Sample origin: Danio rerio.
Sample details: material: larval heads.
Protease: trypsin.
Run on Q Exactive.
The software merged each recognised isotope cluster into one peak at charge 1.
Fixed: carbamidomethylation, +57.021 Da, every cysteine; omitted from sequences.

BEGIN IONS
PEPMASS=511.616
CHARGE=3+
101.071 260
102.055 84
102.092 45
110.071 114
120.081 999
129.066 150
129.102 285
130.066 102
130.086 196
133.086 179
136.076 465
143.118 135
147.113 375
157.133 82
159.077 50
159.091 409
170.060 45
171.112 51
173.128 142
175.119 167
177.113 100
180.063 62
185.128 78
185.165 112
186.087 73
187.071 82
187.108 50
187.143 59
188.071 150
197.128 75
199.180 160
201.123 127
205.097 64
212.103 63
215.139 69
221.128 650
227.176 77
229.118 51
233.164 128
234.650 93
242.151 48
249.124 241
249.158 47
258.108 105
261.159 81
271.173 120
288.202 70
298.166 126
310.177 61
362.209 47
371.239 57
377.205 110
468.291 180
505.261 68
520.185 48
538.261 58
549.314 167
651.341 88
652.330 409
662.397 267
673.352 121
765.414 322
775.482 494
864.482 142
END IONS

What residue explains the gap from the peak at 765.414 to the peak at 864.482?
The gap comes to 99.068. The residue that fits is valine (V), residue mass 99.068.

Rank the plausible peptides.
GAGLGEALVIFQTEK
Assignment confidence: 0.99

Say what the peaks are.
y1 at 147.113, y3 at 377.205, y4 at 505.261, y5 at 652.330, y6 at 765.414, y7 at 864.482, b2 at 129.066, b3 at 186.087, y1-H2O at 129.102, y1-NH3 at 130.086, y2-NH3++ at 130.066, b7-H2O at 538.261, b8-H2O at 651.341, a2 at 101.071, int(AGL) at 242.151, int(GEA) at 258.108, imm E at 102.055, imm F at 120.081

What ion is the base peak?
What appears at m/z 120.081 is imm F, namely the immonium ion of phenylalanine.

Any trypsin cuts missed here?
No, none.